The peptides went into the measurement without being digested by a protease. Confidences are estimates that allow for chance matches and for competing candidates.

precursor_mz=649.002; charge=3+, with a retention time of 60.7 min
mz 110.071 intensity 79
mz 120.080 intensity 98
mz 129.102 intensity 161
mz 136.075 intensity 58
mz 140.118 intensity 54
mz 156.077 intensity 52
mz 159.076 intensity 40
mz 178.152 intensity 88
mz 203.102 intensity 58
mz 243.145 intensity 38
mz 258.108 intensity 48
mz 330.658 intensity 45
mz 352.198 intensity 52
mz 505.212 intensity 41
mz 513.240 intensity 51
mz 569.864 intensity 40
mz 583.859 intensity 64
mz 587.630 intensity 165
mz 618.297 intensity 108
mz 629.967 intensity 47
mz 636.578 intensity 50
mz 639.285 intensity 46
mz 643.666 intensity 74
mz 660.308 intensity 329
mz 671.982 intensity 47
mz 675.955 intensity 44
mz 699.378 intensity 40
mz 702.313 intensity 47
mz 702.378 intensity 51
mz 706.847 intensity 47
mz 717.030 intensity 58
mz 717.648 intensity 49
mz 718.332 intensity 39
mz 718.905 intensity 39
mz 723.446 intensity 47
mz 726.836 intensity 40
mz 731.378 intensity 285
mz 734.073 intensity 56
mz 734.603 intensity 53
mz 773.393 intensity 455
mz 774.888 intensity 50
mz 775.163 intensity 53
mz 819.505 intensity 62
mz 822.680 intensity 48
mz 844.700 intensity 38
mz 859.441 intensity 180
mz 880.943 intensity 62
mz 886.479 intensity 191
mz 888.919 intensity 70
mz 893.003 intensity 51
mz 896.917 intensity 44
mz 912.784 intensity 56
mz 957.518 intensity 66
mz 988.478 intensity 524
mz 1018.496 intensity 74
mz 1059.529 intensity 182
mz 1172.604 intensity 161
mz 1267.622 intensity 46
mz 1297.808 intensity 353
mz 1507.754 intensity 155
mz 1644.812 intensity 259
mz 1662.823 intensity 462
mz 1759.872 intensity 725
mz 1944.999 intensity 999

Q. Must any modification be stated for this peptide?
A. Yes, it bears cyclisation to pyroglutamate on the N-terminus.

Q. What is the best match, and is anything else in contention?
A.
* [-17.0265]-QQHQLIQEALIFDNKH	99%

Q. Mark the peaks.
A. y1 = 156.077, y4 = 513.240, y5 = 660.308, y5^2+ = 330.658, y6 = 773.393, y7 = 886.479, y8 = 957.518, b4 = 505.212, b5 = 618.297, b6 = 731.378, b7 = 859.441, b8 = 988.478, b9 = 1059.529, b10 = 1172.604, b14-17 = 1644.812, p = 1944.999, imm. H = 110.071, imm. F = 120.080
Another precursor seems to contribute: DAPPAYSELYRPSFVHP (3+), giving y3 = 352.198, b7 = 702.313, y14 = 1662.823, y15 = 1759.872